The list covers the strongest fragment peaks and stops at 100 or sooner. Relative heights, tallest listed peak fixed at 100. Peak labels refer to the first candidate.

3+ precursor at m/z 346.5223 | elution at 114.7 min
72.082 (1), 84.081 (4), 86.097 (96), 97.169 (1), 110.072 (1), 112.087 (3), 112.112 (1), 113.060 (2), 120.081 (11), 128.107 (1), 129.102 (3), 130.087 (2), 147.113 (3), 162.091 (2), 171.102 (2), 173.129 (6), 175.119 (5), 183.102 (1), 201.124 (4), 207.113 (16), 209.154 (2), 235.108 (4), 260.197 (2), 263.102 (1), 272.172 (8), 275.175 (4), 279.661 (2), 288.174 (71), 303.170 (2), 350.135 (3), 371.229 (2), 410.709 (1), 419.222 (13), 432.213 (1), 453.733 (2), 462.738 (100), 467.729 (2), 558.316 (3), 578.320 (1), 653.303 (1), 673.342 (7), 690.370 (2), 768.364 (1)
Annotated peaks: y1 +R (175.119) | y2 +P (272.172) | y4(2+) +FR (288.174) | y5 +D (690.370) | y6(2+) +F (419.222) | y7(2+) +S (462.738) | b2 +IS (201.124) | y4-NH3 (558.316) | y4-NH3(2+) (279.661) | y5-NH3 (673.342) | y6-NH3(2+) (410.709) | y7-H2O(2+) (453.733) | a2 (173.129) | internal SF-CO (207.113) | internal SF (235.108) | internal FD (263.102) | internal SFD (350.135) | immonium L/I (86.097) | immonium R-NH3 (112.087) | immonium F (120.081)
Suggested sequence: ISFDFRPR
Confidence in the match: firm, 99%
Close rivals: none in contention
Mods: none | Elemental formula: C48H72N14O12 | Calculated monoisotopic mass: 1036.5454 Da | Precursor error: -0.3 ppm | Matched intensity: 89% | Bonds covered: 6 of 7 | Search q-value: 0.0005 | Neutral mass: 1036.545 Da | Residues whose order the peaks leave open: F5-R6

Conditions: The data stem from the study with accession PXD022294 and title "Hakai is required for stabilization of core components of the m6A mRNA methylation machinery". The sample comes from Drosophila melanogaster. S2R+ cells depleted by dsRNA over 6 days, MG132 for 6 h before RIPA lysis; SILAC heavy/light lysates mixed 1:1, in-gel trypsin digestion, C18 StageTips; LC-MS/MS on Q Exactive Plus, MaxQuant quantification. Proteolytic enzyme: trypsin. Peptides were fragmented with HCD and the spectra were recorded on Q Exactive Plus.